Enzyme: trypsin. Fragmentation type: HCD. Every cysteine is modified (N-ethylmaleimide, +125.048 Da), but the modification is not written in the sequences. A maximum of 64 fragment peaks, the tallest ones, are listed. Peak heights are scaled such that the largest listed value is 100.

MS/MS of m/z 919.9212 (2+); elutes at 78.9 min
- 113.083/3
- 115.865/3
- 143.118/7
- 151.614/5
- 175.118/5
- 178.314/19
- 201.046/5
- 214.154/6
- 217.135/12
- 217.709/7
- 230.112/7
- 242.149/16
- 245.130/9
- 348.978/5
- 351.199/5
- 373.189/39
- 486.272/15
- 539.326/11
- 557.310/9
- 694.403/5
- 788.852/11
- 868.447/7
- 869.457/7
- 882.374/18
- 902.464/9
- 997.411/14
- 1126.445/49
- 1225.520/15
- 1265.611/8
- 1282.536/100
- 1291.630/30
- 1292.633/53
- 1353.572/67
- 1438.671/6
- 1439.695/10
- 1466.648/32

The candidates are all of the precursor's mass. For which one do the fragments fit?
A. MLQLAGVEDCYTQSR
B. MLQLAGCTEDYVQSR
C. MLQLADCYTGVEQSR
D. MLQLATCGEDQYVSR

Candidate A: MLQLAGVEDCYTQSR. Matched b and y ions stand at 12 for A, 9 for B, 8 for C and 8 for D.

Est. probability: 99%
Fragment matches: 1282.536 (y10), 1353.572 (y11), 1126.445 (y8), 373.189 (b3), 1466.648 (y12), 882.374 (y6), 242.149 (internal LQ), 486.272 (b4), 1225.520 (y9), 997.411 (y7), 217.135 (a2), 788.852 (y13-H2O++), 557.310 (b5), 245.130 (b2), 230.112 (internal TQ), 214.154 (internal LQ-CO), 175.118 (y1)